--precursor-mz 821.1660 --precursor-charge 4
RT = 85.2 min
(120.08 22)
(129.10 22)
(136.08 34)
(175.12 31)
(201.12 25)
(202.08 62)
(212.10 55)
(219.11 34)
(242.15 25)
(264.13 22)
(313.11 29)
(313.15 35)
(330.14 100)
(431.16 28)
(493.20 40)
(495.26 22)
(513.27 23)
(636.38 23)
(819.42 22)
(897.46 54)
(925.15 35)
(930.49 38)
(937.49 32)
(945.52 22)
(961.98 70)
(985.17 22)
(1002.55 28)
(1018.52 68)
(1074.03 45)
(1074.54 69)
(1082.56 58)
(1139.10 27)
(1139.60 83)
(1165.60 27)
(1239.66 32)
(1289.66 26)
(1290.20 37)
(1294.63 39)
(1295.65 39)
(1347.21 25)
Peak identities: y1 +R = 175.12, y5 = 636.38, y7 +DW = 937.49, y9 +EV = 1165.60, y10 +E = 1294.63, y13^2 +NTK = 819.42, y15^2 +GV = 897.46, y16^2 +E = 961.98, y17^2 +I = 1018.52, y18^2 +Q = 1082.56, y19^2 +I = 1139.10, y22^2 +TSL = 1289.66, y24^3 +PN = 930.49, b2 +SN = 202.08, b3 +Q = 330.14, b4 +Y = 493.20, y18-17^2 = 1074.03, b3-17 = 313.11, internal SL = 201.12, internal PN = 212.10, internal IQ = 242.15, internal PNT = 313.15, Imm-Y = 136.08, y18-17^2 iso1 = 1074.54, y10 iso1 = 1295.65
Likeliest peptide: SNQYPNTSLIQIEGVNTKEEVDWYLGKR 0.99
Mods: none | Precursor error: -0.5 ppm | Cleavages seen: 15 of 27 | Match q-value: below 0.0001 | Observed mass: 3280.635 Da | Residues the ladder does not order: S1-N2, P5-N6, T7-L9, G14-V15, N16-K18, E20-V21, D22-W23, Y24-K27

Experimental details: Organism(s): Solanum lycopersicum. Recorded for this sample: strain: Micro-Tom; material: stamens from 10 mm floral buds. Proteolysis: trypsin. Data acquired on Q Exactive.